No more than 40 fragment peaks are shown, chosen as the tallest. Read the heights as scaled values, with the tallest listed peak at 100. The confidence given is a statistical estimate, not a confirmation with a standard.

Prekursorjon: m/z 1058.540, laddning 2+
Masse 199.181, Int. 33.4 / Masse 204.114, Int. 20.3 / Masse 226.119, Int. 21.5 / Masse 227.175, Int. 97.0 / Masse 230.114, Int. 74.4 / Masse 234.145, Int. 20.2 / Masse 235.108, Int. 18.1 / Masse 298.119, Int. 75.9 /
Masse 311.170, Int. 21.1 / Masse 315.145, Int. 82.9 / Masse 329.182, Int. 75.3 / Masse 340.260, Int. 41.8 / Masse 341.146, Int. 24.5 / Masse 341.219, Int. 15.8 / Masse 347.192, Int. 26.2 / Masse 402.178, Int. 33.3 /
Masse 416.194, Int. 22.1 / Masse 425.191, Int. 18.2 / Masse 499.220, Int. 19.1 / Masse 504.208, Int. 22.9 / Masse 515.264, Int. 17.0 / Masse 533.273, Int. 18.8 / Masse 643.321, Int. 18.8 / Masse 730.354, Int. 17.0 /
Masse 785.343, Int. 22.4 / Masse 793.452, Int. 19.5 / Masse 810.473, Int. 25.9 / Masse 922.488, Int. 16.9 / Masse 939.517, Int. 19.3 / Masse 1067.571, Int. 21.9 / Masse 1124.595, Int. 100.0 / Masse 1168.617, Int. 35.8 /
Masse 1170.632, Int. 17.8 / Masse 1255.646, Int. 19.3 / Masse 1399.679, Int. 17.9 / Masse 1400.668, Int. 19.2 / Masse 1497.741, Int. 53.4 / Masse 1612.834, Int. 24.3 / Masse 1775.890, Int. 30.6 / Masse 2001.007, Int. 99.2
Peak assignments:
1124.60,b10
227.18,b2
329.18,y3-H2O
340.26,b3
199.18,a2
402.18,int. WQS
347.19,y3
810.47,b7
416.19,int. TQW
1067.57,b9
793.45,b7-NH3
939.52,b8
1255.65,b11
643.32,y5-H2O
533.27,y4
515.26,y4-H2O
922.49,b8-NH3
341.22,int. ILN
Candidate: ILILNNEEQGMVTQWQSL
Match probability: 0.99
Formula: C93H150N24O30S
Calculated mass: 2115.0670 Da
Explained intensity: 45%
Backbone bonds with an ion: 9 of 17
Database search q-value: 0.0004
Source protein: Acetolactate synthase catalytic subunit, mitochondrial (ILV2, P07342)
Protein positions: 572-589
Species: Saccharomyces cerevisiae
Precursor neutral mass: 2115.065 Da
Specificity: one end was not made by the enzyme
Order not fixed by the main ion series: L4-E7, V12-Q14, Q16-L18

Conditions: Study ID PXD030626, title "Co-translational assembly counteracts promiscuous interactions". In terms of species, the sample is from Saccharomyces cerevisiae. Experimental condition: material: affinity pull-down eluate. Protease: trypsin. What were the spectra measured on? Orbitrap Fusion Lumos. Fragment m/z values are singly charged equivalents where a charge could be assigned, and as recorded otherwise.